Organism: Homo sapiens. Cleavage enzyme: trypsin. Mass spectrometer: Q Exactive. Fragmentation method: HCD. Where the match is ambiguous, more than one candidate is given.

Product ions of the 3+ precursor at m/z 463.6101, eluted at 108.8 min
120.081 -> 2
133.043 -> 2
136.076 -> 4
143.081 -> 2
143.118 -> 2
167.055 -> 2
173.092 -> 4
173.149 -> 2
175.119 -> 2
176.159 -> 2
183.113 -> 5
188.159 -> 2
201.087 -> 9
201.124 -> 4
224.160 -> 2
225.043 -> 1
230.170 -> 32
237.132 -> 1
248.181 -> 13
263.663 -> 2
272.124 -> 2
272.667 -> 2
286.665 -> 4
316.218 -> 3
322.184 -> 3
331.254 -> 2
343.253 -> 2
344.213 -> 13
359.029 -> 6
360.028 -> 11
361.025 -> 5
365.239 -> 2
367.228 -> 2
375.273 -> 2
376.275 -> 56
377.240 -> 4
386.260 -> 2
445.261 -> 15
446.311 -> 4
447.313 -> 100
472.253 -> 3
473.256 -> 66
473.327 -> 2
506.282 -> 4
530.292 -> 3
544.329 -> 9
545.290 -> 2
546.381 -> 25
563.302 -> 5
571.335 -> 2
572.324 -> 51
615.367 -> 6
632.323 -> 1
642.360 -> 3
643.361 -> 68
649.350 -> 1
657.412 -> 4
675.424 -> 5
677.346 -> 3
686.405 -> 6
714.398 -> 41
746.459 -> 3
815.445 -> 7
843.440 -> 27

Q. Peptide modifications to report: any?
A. Yes, it carries a TMT 6/10/11-plex tag on the N-terminus and a TMT 6/10/11-plex tag on K9.

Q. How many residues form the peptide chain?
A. 9 residues.

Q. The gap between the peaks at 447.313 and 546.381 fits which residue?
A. Here the gap is 99.068, a match for valine (V) with its residue mass of 99.068.

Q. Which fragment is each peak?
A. 143.08 [AA internal]; 173.09 [AE-CO internal]; 201.09 [AE internal]; 224.16 [y2(2+)]; 230.17 [cleaved tag]; 272.12 [AAE internal]; 316.22 [a1]; 344.21 [b1]; 376.28 [y1]; 445.26 [a2]; 447.31 [y2]; 473.26 [b2]; 544.33 [a3]; 546.38 [y3]; 572.32 [b3]; 615.37 [a4]; 643.36 [b4]; 657.41 [y4-H2O]; 675.42 [y4]; 686.41 [a5]; 714.40 [b5]; 746.46 [y5]; 815.45 [a6]; 843.44 [b6]

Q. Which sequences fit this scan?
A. (+229.16)-NEVAAEVAK(+229.16), probability 99%